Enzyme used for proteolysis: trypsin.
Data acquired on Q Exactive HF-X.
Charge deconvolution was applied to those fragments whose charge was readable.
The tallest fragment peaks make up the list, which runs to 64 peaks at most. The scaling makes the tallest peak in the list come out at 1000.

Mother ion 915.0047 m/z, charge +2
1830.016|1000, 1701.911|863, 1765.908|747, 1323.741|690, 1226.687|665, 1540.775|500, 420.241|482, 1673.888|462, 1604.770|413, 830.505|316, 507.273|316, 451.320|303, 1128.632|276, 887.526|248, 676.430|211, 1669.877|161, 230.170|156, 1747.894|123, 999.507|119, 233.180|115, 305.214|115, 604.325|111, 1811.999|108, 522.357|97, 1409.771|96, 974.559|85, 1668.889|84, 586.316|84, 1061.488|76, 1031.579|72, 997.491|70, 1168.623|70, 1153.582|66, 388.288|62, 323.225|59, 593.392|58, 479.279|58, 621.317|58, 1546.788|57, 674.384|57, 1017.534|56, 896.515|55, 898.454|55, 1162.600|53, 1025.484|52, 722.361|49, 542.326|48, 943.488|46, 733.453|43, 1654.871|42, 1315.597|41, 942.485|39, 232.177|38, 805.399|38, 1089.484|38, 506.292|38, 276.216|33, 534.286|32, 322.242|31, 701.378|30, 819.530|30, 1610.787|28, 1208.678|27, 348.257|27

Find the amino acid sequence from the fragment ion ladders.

Precursor neutral mass is 1827.995 Da (m/z 915.0047, charge state 2+).

y fragments, read from the C-terminus, starting with one water and one proton (19.018):
y1 451.320: +432.302 = K(+304.21)
y3 676.430: +225.110 = tentatively P + Q, order unknown
y4 733.453: +57.023 = G
y5 830.505: +97.052 = P
y6 887.526: +57.021 = G
y7 974.559: +87.033 = S
y8 1031.579: +57.020 = G
y9 1128.632: +97.053 = P
y? 1409.771: +281.139 = an unassigned stretch
Subtract the last y ion from the whole peptide (MH+): 419.23 = D with the terminal +304.21

b series, N-terminal residue first, counted from a proton (1.007):
b1 420.241: +419.234 = D with the terminal +304.21
b2 507.273: +87.032 = S
b3 604.325: +97.052 = P
b4 701.378: +97.053 = P
b? 942.485: +241.107 = an unassigned stretch
b? 999.507: +57.022 = G
b? 1153.582: +154.075 = tentatively G + P, order unknown
The gap from the last b ion to the whole peptide (MH+, less water) is 657.41, which corresponds to an unassigned stretch

Partial sequence: (+304.21)-DSPPPGSGPG[225.110]K(+304.21).

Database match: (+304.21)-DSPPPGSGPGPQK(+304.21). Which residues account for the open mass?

- PQ: calculated 225.111, observed 225.110
The peptide's calculated mass is 1827.998 Da.

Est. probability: 99%
Fragment ions: y1 = 451.320 | y3 = 676.430 | y4 = 733.453 | y5 = 830.505 | y6 = 887.526 | y7 = 974.559 | y8 = 1031.579 | y9 = 1128.632 | y12 = 1409.771 | b1 = 420.241 | b2 = 507.273 | b3 = 604.325 | b4 = 701.378 | b7 = 942.485 | b8 = 999.507 | b10 = 1153.582 | b3-H2O = 586.316 | a2 = 479.279 | whole tag = 305.214 | b7 iso1 = 943.488